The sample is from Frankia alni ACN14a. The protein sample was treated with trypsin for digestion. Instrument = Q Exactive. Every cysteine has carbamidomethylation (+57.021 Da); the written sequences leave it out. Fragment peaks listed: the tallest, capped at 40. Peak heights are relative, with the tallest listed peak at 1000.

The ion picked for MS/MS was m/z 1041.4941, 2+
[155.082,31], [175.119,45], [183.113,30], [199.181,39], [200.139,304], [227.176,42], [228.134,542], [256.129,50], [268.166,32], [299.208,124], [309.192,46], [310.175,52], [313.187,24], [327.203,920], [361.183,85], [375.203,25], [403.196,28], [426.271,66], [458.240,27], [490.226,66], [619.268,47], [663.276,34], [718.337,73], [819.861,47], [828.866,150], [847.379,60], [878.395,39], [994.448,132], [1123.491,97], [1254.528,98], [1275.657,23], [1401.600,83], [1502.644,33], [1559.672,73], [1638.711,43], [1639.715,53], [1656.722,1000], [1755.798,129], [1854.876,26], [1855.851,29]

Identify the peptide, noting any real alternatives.
NLVVPGTFMEFEVEEGER
Probability correct: 0.99
Other candidates: -

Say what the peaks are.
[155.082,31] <internal-PG>, [175.119,45] <y1>, [183.113,30] <unknown>, [199.181,39] <unknown>, [200.139,304] <a2>, [227.176,42] <unknown>, [228.134,542] <b2>, [256.129,50] <internal-PGT>, [268.166,32] <unknown>, [299.208,124] <a3>, [309.192,46] <b3-H2O>, [310.175,52] <b3-NH3>, [313.187,24] <unknown>, [327.203,920] <b3>, [361.183,85] <y3>, [375.203,25] <unknown>, [403.196,28] <internal-PGTF>, [426.271,66] <b4>, [458.240,27] <unknown>, [490.226,66] <y4>, [619.268,47] <y5>, [663.276,34] <unknown>, [718.337,73] <y6>, [819.861,47] <y14-H2O 2+>, [828.866,150] <y14 2+>, [847.379,60] <y7>, [878.395,39] <y15 2+>, [994.448,132] <y8>, [1123.491,97] <y9>, [1254.528,98] <y10>, [1275.657,23] <unknown>, [1401.600,83] <y11>, [1502.644,33] <y12>, [1559.672,73] <y13>, [1638.711,43] <y14-H2O>, [1639.715,53] <y14-H2O iso1>, [1656.722,1000] <y14>, [1755.798,129] <y15>, [1854.876,26] <unknown>, [1855.851,29] <unknown>

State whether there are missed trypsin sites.
No missed sites.

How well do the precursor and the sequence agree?
m/z (calc) = 1041.4961; error = -1.9 ppm.

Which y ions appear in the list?
y1, y3, y4, y5, y6, y7, y8, y9, y10, y11, y12, y13, y14 and y15.

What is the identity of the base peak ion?
The peak at m/z 1656.722 comes from y14, that is, the last 14 residues (PGTFMEFEVEEGER), charge 1+.